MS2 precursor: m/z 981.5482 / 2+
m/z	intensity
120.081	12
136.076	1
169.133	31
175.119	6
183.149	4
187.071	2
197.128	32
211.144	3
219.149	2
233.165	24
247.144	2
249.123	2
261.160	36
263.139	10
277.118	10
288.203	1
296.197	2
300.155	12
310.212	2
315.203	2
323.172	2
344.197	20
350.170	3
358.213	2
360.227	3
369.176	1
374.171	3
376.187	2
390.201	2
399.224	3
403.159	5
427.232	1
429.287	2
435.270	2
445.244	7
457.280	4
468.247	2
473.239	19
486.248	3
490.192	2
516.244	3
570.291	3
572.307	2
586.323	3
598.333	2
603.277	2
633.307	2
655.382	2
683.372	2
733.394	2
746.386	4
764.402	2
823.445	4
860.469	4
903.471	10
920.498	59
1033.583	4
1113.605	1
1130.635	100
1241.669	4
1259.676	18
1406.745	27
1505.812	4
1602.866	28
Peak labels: 175.119 = y1 +R; 288.203 = y2 +L; 435.270 = y3 +F; 598.333 = y4 +Y; 823.445 = y6 +PQ; 920.498 = y7 +P; 1033.583 = y8 +L; 1130.635 = y9 +P; 1259.676 = y10 +E; 1406.745 = y11 +F; 1505.812 = y12 +V; 1602.866 = y13 +P; 261.160 = b2 +LF; 360.227 = b3 +V; 457.280 = b4 +P; 903.471 = y7-NH3; 1113.605 = y9-NH3; 1241.669 = y10-H2O; 233.165 = a2; 429.287 = a4; 169.133 = VP-CO internal; 183.149 = PL-CO internal; 197.128 = VP internal; 211.144 = PL internal; 219.149 = FV-CO internal; 247.144 = FV internal; 249.123 = FE-CO internal; 277.118 = FE internal; 296.197 = VPV internal; 323.172 = PPQ internal; 344.197 = FVP internal; 374.171 = FEP internal; 376.187 = VFE internal; 473.239 = PVFE internal; 570.291 = PVFEP internal; 633.307 = PPQYF internal; 683.372 = PVFEPL internal; 746.386 = PPQYFL internal; 120.081 = immonium F; 136.076 = immonium Y
Matches: {"LFVPVFEPLPPQYFLR": 0.99}
Calculated mass: 1961.0815 Da; Precursor mass error: +0.2 ppm; Cleavages seen: 13 of 15; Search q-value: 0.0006; Precursor neutral mass: 1961.082 Da; Order not fixed by the main ion series: L1-F2, P11-Q12

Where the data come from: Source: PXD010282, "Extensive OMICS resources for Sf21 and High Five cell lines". Species listed for the study: Spodoptera frugiperda and Trichoplusia ni. Peptides were produced with trypsin as the protease. Fragment peaks have been charge-reduced to 1+ wherever their charge could be determined.